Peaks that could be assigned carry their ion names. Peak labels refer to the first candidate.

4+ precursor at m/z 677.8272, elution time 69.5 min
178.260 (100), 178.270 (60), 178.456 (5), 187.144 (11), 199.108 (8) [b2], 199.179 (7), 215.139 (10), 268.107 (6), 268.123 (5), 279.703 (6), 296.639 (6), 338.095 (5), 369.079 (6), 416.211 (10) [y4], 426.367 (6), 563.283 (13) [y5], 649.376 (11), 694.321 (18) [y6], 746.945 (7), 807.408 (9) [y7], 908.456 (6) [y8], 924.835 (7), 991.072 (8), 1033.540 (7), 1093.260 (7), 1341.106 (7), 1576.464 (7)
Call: TPELDLDQFHDKTPYTIMFGPDK - probable
Modified residues: none
Calculated mass: 2707.2840 Da
Precursor error: -1.6 ppm
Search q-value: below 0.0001
Source protein: Calnexin (CANX, A0A096MNZ8)
Measured neutral mass: 2707.280 Da

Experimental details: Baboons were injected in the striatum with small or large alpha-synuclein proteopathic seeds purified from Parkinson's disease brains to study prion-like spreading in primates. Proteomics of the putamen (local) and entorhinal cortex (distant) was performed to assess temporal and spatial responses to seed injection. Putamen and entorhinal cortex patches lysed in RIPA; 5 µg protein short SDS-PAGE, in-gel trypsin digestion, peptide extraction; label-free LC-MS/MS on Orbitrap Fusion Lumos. The sample: organism: Papio (baboon). Peptides were produced with trypsin as the protease. MS/MS on Orbitrap Fusion Lumos, fragmentation by HCD.